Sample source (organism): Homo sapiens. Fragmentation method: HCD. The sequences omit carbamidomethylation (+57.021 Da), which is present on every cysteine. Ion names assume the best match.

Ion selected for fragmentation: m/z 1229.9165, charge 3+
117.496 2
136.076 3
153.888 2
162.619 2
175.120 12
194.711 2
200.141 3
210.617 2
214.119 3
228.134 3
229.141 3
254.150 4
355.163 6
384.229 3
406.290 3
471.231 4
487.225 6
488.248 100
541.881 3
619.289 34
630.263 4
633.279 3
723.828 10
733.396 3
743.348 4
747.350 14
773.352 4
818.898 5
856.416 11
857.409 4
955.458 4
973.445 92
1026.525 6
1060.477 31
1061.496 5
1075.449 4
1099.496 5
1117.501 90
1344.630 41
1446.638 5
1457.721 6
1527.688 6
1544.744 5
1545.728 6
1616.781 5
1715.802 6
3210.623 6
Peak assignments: y(1) at 175.120; IN-CO internal at 200.141; IN internal at 228.134; PEQ internal at 355.163; y(8)++ at 487.225; y(4) at 488.248; y(5) at 619.289; y(6) at 747.350; y(8) at 973.445; y(9) at 1060.477; b(10) at 1075.449; y(10)-H2O at 1099.496; y(10) at 1117.501; y(12) at 1344.630; b(14) at 1446.638; y(13) at 1457.721; b(15)-H2O at 1527.688; y(14) at 1544.744; b(15) at 1545.728; b(17) at 1715.802
Candidate sequences:
#1 [Acetyl]-CLGVLADCGSSINGVAVGAADNSINLGSPEQMPSER (90%)
Mods: acetylation on the N-terminus
Error: +8.2 ppm
Bonds covered: 14 of 35
Protein match: Proteasomal ATPase-associated factor 1 (PAAF1, Q9BRP4)
Protein positions: 210-245
Taxon: Homo sapiens
Neutral mass: 3686.728 Da